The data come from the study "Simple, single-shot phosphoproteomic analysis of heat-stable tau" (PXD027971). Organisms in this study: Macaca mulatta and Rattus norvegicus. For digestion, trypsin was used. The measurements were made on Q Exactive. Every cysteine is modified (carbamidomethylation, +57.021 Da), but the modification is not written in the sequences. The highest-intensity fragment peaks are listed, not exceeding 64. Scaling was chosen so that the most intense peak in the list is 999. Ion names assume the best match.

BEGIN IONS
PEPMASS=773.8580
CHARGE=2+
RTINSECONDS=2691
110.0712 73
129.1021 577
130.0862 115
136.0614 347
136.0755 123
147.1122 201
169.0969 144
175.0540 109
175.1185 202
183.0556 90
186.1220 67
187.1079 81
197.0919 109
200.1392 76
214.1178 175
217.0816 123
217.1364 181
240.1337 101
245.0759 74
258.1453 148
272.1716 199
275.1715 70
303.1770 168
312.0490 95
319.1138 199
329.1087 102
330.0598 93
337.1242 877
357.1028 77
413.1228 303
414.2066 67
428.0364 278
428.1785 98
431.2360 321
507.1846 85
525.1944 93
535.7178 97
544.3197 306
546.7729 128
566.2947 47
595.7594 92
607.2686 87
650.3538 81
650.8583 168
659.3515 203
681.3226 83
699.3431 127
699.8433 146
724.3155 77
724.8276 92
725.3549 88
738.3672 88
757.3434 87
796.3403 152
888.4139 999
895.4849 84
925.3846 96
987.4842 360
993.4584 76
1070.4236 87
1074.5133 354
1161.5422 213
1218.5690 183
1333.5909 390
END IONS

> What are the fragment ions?
175.1185  y1
186.1220  a2
197.0919  b2-NH3
214.1178  b2
303.1770  y2
414.2066  y3-NH3
431.2360  y3
544.3197  y4
659.3515  y5
724.3155  y13++
888.4139  y7
987.4842  y8
1074.5133  y9
1161.5422  y10
1218.5690  y11
1333.5909  y12

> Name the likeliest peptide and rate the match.
VNN(deam)GSSVDNDIQQR
Certainty: 99%

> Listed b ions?
b2.

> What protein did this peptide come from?
BTB/POZ domain-containing protein 8 (C1H1orf146, A0A5F8A6B3, Macaca mulatta), residues 1727 to 1740 (shared; other genes: 2).

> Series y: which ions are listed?
y1, y2, y3, y4, y5, y7, y8, y9, y10, y11, y12 and y13.